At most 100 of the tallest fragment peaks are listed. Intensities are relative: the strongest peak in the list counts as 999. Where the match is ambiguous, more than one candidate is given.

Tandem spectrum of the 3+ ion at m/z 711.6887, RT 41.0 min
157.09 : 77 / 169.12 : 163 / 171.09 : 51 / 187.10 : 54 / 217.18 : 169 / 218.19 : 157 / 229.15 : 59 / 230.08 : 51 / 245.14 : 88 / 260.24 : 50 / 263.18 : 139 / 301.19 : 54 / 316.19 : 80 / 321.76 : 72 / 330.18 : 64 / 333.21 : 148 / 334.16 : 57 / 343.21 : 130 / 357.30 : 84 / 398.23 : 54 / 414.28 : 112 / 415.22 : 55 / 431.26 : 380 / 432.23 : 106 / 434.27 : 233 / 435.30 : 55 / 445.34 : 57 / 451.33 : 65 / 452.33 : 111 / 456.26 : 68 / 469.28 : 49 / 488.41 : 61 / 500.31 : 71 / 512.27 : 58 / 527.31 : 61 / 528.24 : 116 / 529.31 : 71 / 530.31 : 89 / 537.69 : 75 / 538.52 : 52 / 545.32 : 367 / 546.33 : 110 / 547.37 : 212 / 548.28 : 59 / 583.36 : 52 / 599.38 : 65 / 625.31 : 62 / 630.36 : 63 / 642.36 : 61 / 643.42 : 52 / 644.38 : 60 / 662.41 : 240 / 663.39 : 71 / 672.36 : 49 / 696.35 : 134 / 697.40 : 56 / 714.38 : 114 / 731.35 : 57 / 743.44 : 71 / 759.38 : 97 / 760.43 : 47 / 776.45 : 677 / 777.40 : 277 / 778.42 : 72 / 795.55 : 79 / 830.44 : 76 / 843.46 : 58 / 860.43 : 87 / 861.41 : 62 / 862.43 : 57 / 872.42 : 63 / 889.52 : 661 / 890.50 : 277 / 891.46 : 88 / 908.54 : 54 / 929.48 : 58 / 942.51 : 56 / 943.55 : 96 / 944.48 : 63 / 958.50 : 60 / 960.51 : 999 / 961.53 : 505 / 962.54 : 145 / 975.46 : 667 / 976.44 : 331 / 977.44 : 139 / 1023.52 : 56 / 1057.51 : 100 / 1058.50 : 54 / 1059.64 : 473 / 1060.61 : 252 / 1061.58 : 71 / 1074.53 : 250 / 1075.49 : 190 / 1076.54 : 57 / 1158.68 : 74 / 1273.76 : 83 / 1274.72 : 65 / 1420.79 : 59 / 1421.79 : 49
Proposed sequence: LMADNPAFDVVAINDLTDAK
Match confidence: very high
Not ruled out: none
Modified residues: none; Mass error: -0.8 ppm; Backbone bonds with an ion: 16 of 19; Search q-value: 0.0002; Order taken from the database: L1-M2, A3-D4, A19-K20
Peak assignments: a2 217.18, y2 218.19, b2 245.14, y3 333.21, b7++ 357.30, b4 431.26, b4 M+1 432.23, y4 434.27, y4 M+1 435.30, y8++ 445.34, b5-H2O 527.31, b5-NH3 528.24, y10++ or y5-NH3 530.31, b5 545.32, b5 M+1 546.33, y5 547.37, y5 M+1 548.28, b6-NH3 625.31, b6 642.36, y6-H2O 644.38, y6 662.41, y6 M+1 663.39, b7-NH3 696.35, b7-NH3 M+1 697.40, y7-NH3 759.38, y7-NH3 M+1 760.43, y7 776.45, y7 M+1 777.40, b8 860.43, b8 M+1 861.41, y8 889.52, y8 M+1 890.50, y9-H2O 942.51, y9-NH3 943.55, y9-NH3 M+1 944.48, y9 960.51, y9 M+1 961.53, b9 975.46, b9 M+1 976.44, b10-NH3 1057.51, b10-NH3 M+1 1058.50, y10 1059.64, y10 M+1 1060.61, b10 1074.53, b10 M+1 1075.49, y11 1158.68, y12 1273.76, y12 M+1 1274.72, y13 1420.79, y13 M+1 1421.79

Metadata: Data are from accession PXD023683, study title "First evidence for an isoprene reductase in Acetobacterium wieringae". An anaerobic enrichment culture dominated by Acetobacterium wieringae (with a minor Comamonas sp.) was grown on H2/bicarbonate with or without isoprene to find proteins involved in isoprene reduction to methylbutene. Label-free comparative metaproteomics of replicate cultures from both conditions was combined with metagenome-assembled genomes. Conditions of this sample: organism: enrichment culture (Acetobacterium wieringae and Comamonas sp.); material: cells; medium: H2/bicarbonate minimal medium; treatment: no isoprene; time: 10 days. Enzyme: trypsin. Recorded with HCD fragmentation (instrument: Orbitrap Fusion Lumos). Fragment masses are of low resolution, good to about 0.5 m/z.